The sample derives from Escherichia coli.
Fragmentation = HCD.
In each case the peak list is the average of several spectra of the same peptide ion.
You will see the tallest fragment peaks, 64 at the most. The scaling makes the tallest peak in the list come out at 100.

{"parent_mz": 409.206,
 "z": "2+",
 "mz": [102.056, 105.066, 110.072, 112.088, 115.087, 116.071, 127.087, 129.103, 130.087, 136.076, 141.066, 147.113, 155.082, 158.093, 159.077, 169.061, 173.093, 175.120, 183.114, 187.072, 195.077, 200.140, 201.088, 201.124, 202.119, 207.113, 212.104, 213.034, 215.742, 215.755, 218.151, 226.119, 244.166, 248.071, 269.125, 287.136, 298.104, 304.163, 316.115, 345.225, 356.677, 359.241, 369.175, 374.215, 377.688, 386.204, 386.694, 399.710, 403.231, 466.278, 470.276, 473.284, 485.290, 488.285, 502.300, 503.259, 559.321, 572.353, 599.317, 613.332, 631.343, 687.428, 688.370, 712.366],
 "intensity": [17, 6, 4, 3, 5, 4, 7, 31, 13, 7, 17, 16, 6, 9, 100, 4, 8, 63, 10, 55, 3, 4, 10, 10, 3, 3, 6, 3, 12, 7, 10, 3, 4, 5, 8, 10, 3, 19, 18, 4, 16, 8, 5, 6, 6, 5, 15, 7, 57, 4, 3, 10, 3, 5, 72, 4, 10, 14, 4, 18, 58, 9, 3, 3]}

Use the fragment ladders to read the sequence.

Precursor record: m/z 409.206 | charge 2+ | neutral mass 816.397 Da.

Stepping through the y ions from the C-terminus, beginning from water plus a proton (19.018):
y1 175.120: +156.102 = R
y2 304.163: +129.043 = E
y3 403.231: +99.068 = V
y4 502.300: +99.069 = V
y5 631.343: +129.043 = E
What remains between the final y ion and the whole peptide (MH+)? 186.06 = a gap consistent with W, or A + D, or E + G

The b series goes from the N-terminus, and its starting value is a proton (1.007):
b(n) 187.072: +186.065 = a gap consistent with W, or A + D, or E + G
b(n) 316.115: +129.043 = E

Reading, N- to C-terminus: <186.065>EVVER (unresolved stretches are given as masses).

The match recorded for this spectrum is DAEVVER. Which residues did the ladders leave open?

DA weighs 186.064, for the gap of 186.065.
Its calculated mass is 816.398 Da, and the precursor gives 816.397.

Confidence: 99%
Marked peaks: [(175.120, "y1"), (304.163, "y2"), (403.231, "y3"), (502.300, "y4"), (631.343, "y5"), (187.072, "b2"), (316.115, "b3"), (158.093, "y1-NH3"), (287.136, "y2-NH3"), (386.204, "y3-NH3"), (613.332, "y5-H2O"), (169.061, "b2-H2O"), (298.104, "b3-H2O"), (159.077, "a2"), (173.093, "internal AE-CO"), (201.088, "internal AE"), (102.056, "immonium E"), (112.088, "immonium R-NH3")]